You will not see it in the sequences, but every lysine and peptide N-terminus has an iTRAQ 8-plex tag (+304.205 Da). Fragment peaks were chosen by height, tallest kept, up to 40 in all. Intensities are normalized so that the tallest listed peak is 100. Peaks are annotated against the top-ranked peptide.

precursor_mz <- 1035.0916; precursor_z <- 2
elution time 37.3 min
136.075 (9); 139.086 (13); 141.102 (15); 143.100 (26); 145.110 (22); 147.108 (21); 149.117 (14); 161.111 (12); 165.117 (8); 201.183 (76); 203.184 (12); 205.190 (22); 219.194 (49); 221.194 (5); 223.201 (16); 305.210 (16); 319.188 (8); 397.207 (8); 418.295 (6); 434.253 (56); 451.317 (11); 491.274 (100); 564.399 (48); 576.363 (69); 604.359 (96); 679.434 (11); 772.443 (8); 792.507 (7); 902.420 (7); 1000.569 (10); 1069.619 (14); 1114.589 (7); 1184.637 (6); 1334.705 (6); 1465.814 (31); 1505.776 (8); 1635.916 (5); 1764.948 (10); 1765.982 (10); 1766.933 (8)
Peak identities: 564.399: y2; 679.434: y3; 792.507: y4; 1069.619: y6; 1184.637: y7; 1465.814: y10; 1635.916: y12; 434.253: b1; 491.274: b2; 604.359: b3; 772.443: b5; 1000.569: b7; 1114.589: b8; 1505.776: b11; 576.363: a3; 397.207: int(PALD); 136.075: immonium Y; 305.210: whole tag
Top hit: EGIPALDNYLDKL
Match probability: 0.99
Mods: only the fixed ones
Chemical formula: C80[13C]14H153N21[15N]2O28
Calculated monoisotopic mass: 2068.1666 Da
Mass error: +1.0 ppm
Bonds covered: 10 of 12
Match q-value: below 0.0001
Measured neutral mass: 2068.169 Da
Order not fixed by the main ion series: P4-A5, K12-L13

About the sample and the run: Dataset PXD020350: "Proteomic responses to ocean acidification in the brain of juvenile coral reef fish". The sample was prepared from Acanthochromis polyacanthus. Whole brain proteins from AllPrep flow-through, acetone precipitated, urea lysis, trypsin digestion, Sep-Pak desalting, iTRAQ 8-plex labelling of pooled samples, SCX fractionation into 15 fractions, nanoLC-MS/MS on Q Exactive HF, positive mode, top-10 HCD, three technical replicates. Protease: trypsin. Instrument for these spectra: Q Exactive HF.